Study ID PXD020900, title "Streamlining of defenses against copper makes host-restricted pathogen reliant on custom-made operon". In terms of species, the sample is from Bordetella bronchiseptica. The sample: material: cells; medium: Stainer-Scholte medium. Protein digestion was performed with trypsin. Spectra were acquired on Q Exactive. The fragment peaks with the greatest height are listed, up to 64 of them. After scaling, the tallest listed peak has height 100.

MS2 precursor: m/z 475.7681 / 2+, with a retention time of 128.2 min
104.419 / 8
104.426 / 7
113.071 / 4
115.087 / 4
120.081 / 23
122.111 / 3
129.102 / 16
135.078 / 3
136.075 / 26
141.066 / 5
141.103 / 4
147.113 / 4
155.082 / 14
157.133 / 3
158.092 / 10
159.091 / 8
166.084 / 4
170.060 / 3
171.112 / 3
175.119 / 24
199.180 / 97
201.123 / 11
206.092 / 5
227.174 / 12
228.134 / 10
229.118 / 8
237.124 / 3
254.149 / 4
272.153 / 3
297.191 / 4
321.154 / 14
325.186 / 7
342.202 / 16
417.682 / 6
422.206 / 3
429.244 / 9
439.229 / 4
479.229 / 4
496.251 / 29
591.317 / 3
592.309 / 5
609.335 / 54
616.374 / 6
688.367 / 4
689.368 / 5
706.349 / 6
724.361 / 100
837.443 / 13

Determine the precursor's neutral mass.
Computed: 949.522 Da. Method: (m/z − 1.00728) × 2.

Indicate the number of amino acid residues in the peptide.
Residue count: 8.

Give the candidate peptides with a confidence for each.
LIDLGTYR
Certainty: 0.99
Also possible: nothing close

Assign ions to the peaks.
  136.075 immonium Y
  158.092 y1-NH3
  171.112 int LG
  175.119 y1
  199.180 a2
  201.123 int ID-CO
  227.174 b2
  229.118 int ID
  321.154 y2-NH3
  342.202 b3
  422.206 y3-NH3
  439.229 y3
  479.229 y4-NH3
  496.251 y4
  592.309 y5-NH3
  609.335 y5
  706.349 y6-H2O
  724.361 y6
  837.443 y7